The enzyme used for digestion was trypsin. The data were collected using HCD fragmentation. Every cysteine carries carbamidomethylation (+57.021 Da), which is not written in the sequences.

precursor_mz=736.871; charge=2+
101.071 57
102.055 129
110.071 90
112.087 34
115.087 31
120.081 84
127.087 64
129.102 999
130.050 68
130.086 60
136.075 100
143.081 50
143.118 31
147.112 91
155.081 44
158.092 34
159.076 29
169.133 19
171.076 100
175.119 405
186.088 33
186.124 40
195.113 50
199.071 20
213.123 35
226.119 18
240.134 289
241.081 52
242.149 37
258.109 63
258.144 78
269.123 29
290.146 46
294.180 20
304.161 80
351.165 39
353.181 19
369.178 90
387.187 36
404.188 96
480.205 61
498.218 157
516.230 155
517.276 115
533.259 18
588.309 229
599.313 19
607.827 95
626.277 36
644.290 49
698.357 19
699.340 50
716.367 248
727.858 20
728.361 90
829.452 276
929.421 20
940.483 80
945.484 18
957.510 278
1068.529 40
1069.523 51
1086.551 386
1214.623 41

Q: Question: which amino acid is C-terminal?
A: R (arginine).

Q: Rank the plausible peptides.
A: [+42.0106]-SEKEQLQALNDR
Confidence in the match: 99%

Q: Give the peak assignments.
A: y1+ (175.119), y2+ (290.146), y3+ (404.188), y4+ (517.276), y5+ (588.309), y6+ (716.367), y7+ (829.452), y8+ (957.510), y9+ (1086.551), y10++ (607.827), b1+ (130.050), b3+ (387.187), b4+ (516.230), b5+ (644.290), y1-NH3+ (158.092), y6-H2O+ (698.357), y6-NH3+ (699.340), y8-NH3+ (940.483), y9-NH3+ (1069.523), y10-NH3++ (599.313), b2-H2O+ (241.081), b3-H2O+ (369.178), b4-H2O+ (498.218), b5-H2O+ (626.277), a1+ (102.055), precursor-H2O++ (727.858), precursor-NH3++ (728.361), int EK-H2O (240.134), int QL (242.149), int EQ (258.109), int EK (258.144), imm(Q) (101.071), imm(R-NH3) (112.087)

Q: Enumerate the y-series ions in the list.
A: y1, y2, y3, y4, y5, y6, y7, y8, y9 and y10.

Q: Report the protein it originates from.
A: Neurofilament heavy polypeptide (NEFH, P12036), residues 96 to 107.